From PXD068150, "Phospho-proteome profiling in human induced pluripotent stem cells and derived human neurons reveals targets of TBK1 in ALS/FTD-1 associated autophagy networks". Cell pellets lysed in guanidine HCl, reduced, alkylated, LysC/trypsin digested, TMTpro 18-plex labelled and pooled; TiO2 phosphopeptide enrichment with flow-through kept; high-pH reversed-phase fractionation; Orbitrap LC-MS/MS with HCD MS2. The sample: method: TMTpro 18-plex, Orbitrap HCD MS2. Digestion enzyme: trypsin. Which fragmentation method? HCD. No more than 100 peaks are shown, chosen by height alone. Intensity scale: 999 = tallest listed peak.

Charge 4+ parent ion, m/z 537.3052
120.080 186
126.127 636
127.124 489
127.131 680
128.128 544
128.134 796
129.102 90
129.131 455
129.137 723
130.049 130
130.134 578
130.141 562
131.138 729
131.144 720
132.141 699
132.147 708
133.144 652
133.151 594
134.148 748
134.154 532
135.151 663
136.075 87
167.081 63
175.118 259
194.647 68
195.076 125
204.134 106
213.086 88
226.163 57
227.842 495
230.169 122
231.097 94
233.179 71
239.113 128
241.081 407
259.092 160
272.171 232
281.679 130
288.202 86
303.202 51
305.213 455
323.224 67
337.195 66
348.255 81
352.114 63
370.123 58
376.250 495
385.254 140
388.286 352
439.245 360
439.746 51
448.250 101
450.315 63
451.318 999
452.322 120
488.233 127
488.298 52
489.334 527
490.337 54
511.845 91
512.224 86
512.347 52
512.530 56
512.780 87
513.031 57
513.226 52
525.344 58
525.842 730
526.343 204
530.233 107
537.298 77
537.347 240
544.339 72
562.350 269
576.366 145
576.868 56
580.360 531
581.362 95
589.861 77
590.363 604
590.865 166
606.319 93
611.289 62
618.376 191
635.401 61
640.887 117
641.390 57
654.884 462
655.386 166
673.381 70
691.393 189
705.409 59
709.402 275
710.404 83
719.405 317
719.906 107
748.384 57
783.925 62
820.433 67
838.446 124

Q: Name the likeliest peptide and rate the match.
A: (+304.21)-ALEK(+304.21)EEEEEK(+304.21), firm

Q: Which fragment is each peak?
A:
451.318 → y1
226.163 → y1^2
580.360 → y2
709.402 → y3
838.446 → y4
376.250 → b1
489.334 → b2
618.376 → b3
525.842 → b4^2
590.363 → b5^2
654.884 → b6^2
719.405 → b7^2
783.925 → b8^2
562.350 → y2-H2O
281.679 → y2-H2O^2
691.393 → y3-H2O
820.433 → y4-H2O
348.255 → a1
231.097 → internal EE-CO
241.081 → internal EE-H2O
259.092 → internal EE
305.213 → cleaved tag
126.127 → reporter ion
127.124 → reporter ion
127.131 → reporter ion
128.128 → reporter ion
128.134 → reporter ion
129.131 → reporter ion
129.137 → reporter ion
130.134 → reporter ion
130.141 → reporter ion
131.138 → reporter ion
131.144 → reporter ion
132.141 → reporter ion
132.147 → reporter ion
133.144 → reporter ion
133.151 → reporter ion
134.148 → reporter ion
134.154 → reporter ion
135.151 → reporter ion
452.322 → y1+i
490.337 → b2+i
526.343 → b4^2+i
581.362 → y2+i
590.865 → b5^2+i
655.386 → b6^2+i
710.404 → y3+i
719.906 → b7^2+i

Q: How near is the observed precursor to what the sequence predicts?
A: Calculated m/z 537.3069 implies an error of -3.2 ppm.

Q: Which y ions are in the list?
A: y1, y2, y3 and y4.

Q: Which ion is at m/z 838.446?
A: The identity of the m/z 838.446 peak is y4: the last 4 residues (EEEK), charge 1+.